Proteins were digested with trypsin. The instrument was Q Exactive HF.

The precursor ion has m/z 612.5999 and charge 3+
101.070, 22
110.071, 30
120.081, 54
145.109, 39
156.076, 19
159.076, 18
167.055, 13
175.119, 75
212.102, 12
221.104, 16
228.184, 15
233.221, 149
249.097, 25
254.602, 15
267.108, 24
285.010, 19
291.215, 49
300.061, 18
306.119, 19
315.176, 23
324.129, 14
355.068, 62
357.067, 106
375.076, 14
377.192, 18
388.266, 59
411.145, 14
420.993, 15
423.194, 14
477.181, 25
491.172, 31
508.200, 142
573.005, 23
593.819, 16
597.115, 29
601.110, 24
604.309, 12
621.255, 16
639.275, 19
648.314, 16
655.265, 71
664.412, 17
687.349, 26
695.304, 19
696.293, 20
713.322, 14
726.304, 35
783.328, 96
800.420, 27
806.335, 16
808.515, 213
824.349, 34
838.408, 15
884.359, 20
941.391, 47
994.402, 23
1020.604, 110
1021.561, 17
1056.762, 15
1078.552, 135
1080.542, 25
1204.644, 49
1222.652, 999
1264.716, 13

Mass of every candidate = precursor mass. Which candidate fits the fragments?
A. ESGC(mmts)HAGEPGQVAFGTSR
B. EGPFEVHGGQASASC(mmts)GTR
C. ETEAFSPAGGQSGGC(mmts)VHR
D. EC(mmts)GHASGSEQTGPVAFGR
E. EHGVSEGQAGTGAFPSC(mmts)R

Option E. The b and y ions that match come to 1 for A, 1 for B, 1 for C, 1 for D and 16 for E.

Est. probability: 99%
Ion assignments:
- imm. Q, 101.070
- imm. H, 110.071
- imm. F, 120.081
- y1, 175.119
- b4++, 212.102
- b2-H2O, 249.097
- y4++, 254.602
- b2, 267.108
- b3-H2O, 306.119
- b3, 324.129
- y3, 411.145
- b4, 423.194
- y4-NH3, 491.172
- y4, 508.200
- b6-H2O, 621.255
- b6, 639.275
- y5, 655.265
- b7, 696.293
- b15++, 713.322
- y6, 726.304
- y7, 783.328
- b8-H2O, 806.335
- b8, 824.349
- y9, 941.391